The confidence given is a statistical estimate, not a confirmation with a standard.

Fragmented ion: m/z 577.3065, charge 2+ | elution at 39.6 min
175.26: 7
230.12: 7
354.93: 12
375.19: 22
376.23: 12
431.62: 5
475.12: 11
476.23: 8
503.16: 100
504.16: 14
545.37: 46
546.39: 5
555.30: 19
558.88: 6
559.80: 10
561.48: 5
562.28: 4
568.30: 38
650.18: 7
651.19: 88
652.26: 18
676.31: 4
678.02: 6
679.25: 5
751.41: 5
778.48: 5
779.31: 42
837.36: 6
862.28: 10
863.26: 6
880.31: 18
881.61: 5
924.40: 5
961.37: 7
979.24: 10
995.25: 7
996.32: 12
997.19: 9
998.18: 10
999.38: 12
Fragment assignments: y3 375.19, a3 475.12, b3 503.16, y4 504.16, p-18^2+ 568.30, b4 650.18, y5 651.19, y5 iso1 652.26, b5 779.31, y7 837.36, b6-18 862.28, b6-18 iso1 863.26, b6 880.31, b7-18 961.37, b7 979.24
Rank 1: (+229.16)-SADFETVR
Confidence: 99%
Modified residues: a TMT 6/10/11-plex tag on the N-terminus; Elemental formula: C47[13C]4H81N12[15N]O17; Monoisotopic mass: 1152.5978 Da; Error: +0.6 ppm; Share of listed intensity explained: 63%; Bond coverage: 6 of 7; Measured neutral mass: 1152.598 Da; Peptide ends: one end was not made by the enzyme; Order not fixed by the main ion series: A2-D3

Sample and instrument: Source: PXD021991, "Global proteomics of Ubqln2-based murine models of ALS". The study's record names Homo sapiens and Mus musculus. Digestion protease: trypsin. Precursor fragmentation: CID. Fragment tolerance: 0.5 m/z.